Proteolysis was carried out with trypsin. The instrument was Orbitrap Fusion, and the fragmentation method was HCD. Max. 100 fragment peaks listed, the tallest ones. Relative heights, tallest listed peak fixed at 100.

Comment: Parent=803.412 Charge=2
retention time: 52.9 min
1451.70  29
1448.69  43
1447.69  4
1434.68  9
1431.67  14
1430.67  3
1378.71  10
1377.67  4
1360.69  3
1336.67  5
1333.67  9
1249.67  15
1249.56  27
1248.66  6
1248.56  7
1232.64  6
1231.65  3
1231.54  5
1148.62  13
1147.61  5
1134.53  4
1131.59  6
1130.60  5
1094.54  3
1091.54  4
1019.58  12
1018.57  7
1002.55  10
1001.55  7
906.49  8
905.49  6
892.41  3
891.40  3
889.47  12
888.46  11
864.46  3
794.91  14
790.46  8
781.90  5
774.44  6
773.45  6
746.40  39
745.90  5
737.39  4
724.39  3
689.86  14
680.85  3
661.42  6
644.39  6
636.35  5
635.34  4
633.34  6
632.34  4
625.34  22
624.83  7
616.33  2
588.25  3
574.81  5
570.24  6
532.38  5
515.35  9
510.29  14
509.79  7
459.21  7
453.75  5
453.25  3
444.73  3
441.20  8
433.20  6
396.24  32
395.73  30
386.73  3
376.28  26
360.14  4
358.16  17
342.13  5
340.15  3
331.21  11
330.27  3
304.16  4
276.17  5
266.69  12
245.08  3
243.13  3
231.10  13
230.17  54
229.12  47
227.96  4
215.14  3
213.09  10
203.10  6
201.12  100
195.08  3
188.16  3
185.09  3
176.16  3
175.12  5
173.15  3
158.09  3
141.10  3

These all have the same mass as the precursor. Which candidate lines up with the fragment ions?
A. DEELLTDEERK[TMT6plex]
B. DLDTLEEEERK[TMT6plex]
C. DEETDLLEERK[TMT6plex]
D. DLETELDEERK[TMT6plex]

D, sequence DLETELDEERK[TMT6plex].

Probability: 99%
Explained peaks: 201.12 = a2, 229.12 = b2, 230.17 = cleaved tag, 340.15 = b3-H2O, 342.13 = int ETE-H2O, 358.16 = b3, 360.14 = int ETE, 376.28 = y1, 441.20 = b4-H2O, 444.73 = y5-NH3++, 453.25 = y5++, 459.21 = b4, 509.79 = y6++, 515.35 = y2-NH3, 532.38 = y2, 570.24 = b5-H2O, 588.25 = b5, 624.83 = y8++, 644.39 = y3-NH3, 661.42 = y3, 745.90 = y10++, 790.46 = y4, 888.46 = y5-NH3, 889.47 = y5-NH3 isotope, 905.49 = y5, 1001.55 = y6-NH3, 1018.57 = y6, 1130.60 = y7-NH3, 1131.59 = y7-NH3 isotope, 1147.61 = y7, 1231.65 = y8-NH3, 1248.66 = y8, 1360.69 = y9-NH3